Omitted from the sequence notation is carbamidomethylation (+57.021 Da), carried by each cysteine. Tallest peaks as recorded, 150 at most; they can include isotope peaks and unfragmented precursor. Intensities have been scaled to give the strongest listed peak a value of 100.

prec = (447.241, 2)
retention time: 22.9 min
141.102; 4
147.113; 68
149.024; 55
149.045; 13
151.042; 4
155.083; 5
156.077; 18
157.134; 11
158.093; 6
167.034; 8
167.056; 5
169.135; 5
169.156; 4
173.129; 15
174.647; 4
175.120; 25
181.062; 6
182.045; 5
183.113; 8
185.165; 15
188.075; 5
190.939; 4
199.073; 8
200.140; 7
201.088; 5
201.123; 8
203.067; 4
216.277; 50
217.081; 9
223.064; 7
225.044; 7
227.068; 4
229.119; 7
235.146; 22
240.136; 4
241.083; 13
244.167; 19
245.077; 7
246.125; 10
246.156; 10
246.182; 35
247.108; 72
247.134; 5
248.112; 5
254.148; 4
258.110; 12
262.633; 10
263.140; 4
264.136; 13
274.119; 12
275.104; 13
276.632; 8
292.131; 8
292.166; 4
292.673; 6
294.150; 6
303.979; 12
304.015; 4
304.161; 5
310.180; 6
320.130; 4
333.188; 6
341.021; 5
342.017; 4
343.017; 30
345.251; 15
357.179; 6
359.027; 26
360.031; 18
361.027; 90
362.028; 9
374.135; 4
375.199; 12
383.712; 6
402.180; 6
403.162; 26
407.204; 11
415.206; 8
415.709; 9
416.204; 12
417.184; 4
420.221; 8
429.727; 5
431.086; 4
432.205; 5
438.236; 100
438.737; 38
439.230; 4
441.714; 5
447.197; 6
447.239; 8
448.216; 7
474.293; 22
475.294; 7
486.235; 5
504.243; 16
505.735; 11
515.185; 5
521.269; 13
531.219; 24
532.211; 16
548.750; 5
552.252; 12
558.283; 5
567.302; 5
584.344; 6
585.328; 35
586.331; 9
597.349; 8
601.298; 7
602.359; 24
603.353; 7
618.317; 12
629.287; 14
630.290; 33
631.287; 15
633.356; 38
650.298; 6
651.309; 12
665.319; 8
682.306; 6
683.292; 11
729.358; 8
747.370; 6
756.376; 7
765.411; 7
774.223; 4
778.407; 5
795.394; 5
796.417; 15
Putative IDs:
- QYQEVVK - very high
Molecular formula: C40H64N10O13
Theoretical neutral mass: 892.4654 Da
Intensity explained: 33%
Cleavages seen: 6 of 6
Protein: Translocase of outer mitochondrial membrane 34 (TOMM34, A0ABI0NLH2)
Residues: 257-263
Organism: Bos taurus
Measured neutral mass: 892.467 Da
Residues the ladder does not order: none
Assigned peaks: y1 (147.113) | y2 (246.182) | a2 (264.136) | b2-H2O (274.119) | b2-NH3 (275.104) | b2 (292.131) | y5-H2O 2+ (292.673) | y3 (345.251) | internal-QEV (357.179) | b3-H2O (402.180) | b3-NH3 (403.162) | p-H2O 2+ (438.236) | p-H2O 2+ M+1 (438.737) | p 2+ (447.239) | y4 (474.293) | y4 M+1 (475.294) | b4-H2O (531.219) | b4-NH3 (532.211) | y5-H2O (584.344) | y5-NH3 (585.328) | y5-NH3 M+1 (586.331) | y5 (602.359) | b5-H2O (630.290) | b5-H2O M+1 (631.287) | b6-H2O (729.358) | b6 (747.370) | y6 (765.411)

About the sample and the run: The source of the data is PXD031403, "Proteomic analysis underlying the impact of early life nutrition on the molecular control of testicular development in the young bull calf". organism=Bos taurus. Proteolysis: trypsin. These are HCD spectra acquired on Q Exactive.